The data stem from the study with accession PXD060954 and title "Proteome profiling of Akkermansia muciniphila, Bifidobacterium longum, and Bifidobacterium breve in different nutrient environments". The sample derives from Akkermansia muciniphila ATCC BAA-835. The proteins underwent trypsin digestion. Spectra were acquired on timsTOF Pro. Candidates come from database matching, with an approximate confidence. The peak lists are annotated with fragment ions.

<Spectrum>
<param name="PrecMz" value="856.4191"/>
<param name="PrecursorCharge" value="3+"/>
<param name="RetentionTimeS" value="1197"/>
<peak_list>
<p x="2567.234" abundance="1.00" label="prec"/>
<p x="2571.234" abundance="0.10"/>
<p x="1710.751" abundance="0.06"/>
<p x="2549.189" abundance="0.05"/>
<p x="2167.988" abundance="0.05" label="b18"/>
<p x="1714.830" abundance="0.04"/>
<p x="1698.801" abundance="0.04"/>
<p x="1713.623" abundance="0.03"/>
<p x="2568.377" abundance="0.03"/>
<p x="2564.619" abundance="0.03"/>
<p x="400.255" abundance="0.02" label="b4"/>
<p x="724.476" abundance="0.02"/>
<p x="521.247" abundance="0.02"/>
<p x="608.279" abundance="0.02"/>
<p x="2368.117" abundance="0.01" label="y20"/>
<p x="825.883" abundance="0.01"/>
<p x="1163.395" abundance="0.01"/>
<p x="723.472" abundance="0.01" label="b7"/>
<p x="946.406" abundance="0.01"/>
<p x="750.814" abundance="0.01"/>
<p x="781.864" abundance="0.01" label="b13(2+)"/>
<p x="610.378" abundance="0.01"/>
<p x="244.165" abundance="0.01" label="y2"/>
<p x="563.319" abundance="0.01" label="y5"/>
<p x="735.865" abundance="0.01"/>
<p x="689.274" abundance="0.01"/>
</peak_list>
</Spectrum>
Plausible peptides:
1. KASIPLLFC(cam)EC(cam)NESFHAYGVPK: 0.90
Molecular formula: C116H175N29O33S2; Monoisotopic mass: 2566.2349 Da; Precursor error: +0.2 ppm; Matched intensity: 69%; Bonds covered: 7 of 21; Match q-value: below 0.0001; From protein: N-acetyl-gamma-glutamyl-phosphate reductase (argC, B2UKZ6); Protein positions: 192-213; Taxon: Akkermansia muciniphila; Measured neutral mass: 2566.235 Da; Order not fixed by the main ion series: K1-A2, S3-I4, P5-L7, F8-E13, S14-A17, G19-V20, P21-K22